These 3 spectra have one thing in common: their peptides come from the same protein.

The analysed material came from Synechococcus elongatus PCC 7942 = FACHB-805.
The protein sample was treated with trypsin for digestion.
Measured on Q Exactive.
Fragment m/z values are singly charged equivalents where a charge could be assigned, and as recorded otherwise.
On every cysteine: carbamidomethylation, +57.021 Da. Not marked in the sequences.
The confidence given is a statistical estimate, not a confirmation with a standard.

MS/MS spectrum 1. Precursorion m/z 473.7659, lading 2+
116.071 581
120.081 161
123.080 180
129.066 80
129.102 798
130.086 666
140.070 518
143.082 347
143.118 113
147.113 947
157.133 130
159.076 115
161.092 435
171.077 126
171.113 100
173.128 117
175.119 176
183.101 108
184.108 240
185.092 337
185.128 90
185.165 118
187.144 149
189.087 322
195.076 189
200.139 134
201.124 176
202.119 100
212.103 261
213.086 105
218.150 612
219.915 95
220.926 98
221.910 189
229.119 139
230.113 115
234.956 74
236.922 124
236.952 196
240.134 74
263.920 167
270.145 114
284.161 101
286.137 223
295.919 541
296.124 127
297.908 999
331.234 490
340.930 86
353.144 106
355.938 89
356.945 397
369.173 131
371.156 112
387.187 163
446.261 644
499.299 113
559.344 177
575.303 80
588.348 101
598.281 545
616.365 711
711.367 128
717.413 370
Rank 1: QTTGIDLAK
How sure: 0.99
Other candidates: none in contention
Annotated peaks:
mz,ion
147.113,y1
218.150,y2
331.234,y3
446.261,y4
559.344,y5
616.365,y6
717.413,y7
230.113,b2
129.102,y1-H2O
130.086,y1-NH3
200.139,y2-H2O
201.124,y2-NH3
212.103,b2-H2O
213.086,b2-NH3
371.156,b4-NH3
598.281,b6-H2O
711.367,b7-H2O
202.119,a2
387.187,int. TGID

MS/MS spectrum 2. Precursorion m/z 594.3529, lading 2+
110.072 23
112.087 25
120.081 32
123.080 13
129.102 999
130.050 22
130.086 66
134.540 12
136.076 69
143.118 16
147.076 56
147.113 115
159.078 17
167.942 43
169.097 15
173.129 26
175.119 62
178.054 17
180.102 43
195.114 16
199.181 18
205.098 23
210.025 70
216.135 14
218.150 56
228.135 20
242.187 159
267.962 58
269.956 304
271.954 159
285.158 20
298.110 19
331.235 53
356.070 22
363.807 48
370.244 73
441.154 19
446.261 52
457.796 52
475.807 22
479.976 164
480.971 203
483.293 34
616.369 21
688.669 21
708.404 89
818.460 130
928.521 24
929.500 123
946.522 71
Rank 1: LKQTTGIDLAK
How sure: 0.99
Other candidates: none in contention
Annotated peaks:
mz,ion
147.113,y1
218.150,y2
331.235,y3
446.261,y4
616.369,y6
818.460,y8
946.522,y9
242.187,b2
370.244,b3
129.102,y1-H2O
130.086,y1-NH3
928.521,y9-H2O
929.500,y9-NH3

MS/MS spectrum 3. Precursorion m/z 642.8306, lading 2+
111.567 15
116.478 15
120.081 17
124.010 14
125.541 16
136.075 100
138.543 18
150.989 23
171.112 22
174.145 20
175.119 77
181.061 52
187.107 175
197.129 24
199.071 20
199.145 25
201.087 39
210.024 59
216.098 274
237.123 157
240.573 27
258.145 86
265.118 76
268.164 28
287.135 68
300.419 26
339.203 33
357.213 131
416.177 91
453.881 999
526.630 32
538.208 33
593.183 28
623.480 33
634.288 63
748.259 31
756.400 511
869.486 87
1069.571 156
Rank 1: SQAELPVQQER
How sure: 0.99
Other candidates: none in contention
Annotated peaks:
mz,ion
175.119,y1
756.400,y6
869.486,y7
1069.571,y9
216.098,b2
287.135,b3
416.177,b4
199.071,b2-NH3

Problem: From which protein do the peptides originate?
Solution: Band 7 protein (SEA0027, Q54704).

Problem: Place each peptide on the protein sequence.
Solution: SQAELPVQQER (274-284), LKQTTGIDLAK (391-401), QTTGIDLAK (393-401).

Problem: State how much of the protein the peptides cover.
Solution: Of 414 residues, they cover 22 (5%).